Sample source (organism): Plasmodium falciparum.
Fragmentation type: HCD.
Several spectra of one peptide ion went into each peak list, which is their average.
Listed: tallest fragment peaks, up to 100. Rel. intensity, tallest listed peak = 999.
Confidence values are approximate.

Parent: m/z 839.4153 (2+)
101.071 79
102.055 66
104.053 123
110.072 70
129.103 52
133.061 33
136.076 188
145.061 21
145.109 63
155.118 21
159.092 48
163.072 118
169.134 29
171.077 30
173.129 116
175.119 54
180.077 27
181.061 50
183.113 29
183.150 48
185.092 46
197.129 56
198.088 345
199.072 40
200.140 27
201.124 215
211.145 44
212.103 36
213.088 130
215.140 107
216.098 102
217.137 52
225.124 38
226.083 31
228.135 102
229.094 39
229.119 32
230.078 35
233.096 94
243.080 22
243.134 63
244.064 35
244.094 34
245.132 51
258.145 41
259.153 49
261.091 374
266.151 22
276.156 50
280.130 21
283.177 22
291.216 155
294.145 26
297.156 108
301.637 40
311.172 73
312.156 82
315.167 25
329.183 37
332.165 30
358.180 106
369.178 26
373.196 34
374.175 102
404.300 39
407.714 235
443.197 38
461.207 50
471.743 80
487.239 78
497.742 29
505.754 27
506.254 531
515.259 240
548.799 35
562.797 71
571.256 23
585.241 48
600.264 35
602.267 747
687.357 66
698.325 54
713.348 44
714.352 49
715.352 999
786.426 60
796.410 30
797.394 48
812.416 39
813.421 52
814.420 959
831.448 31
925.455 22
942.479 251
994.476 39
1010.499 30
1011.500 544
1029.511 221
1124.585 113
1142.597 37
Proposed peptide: (+144.10)-NNNDLVQSIMELSG
Assignment confidence: 0.99
Other contenders: none
PTMs: an iTRAQ 4-plex tag on the N-terminus; Residues whose order the peaks leave open: M10-E11, S13-G14
Marked peaks: 163.07 y(2), 276.16 y(3), 259.15 b(1), 373.20 b(2), 487.24 b(3), 602.27 b(4), 715.35 b(5), 814.42 b(6), 942.48 b(7), 1029.51 b(8), 1142.60 b(9), 145.06 y(2)-H2O, 258.15 y(3)-H2O, 585.24 b(4)-NH3, 698.33 b(5)-NH3, 796.41 b(6)-H2O, 797.39 b(6)-NH3, 925.46 b(7)-NH3, 1011.50 b(8)-H2O, 1124.59 b(9)-H2O, 687.36 a(5), 786.43 a(6), 173.13 internal-SI-CO, 183.11 internal-SI-H2O, 198.09 internal-QS-H2O, 200.14 internal-VQ-CO, 201.12 internal-SI, 215.14 internal-EL-CO, 216.10 internal-QS, 217.14 internal-IM-CO, 225.12 internal-EL-H2O, 228.14 internal-VQ, 229.09 internal-NN, 229.12 internal-DL, 230.08 internal-ND, 233.10 internal-ME-CO, 243.08 internal-ME-H2O, 243.13 internal-EL, 245.13 internal-IM, 261.09 internal-ME, 297.16 internal-VQS-H2O, 311.17 internal-QSI-H2O, 315.17 internal-VQS, 329.18 internal-QSI, 332.17 internal-SIM, 374.18 internal-IME, 461.21 internal-SIME, 101.07 imm. Q, 102.06 imm. E, 104.05 imm. M, 145.11 whole tag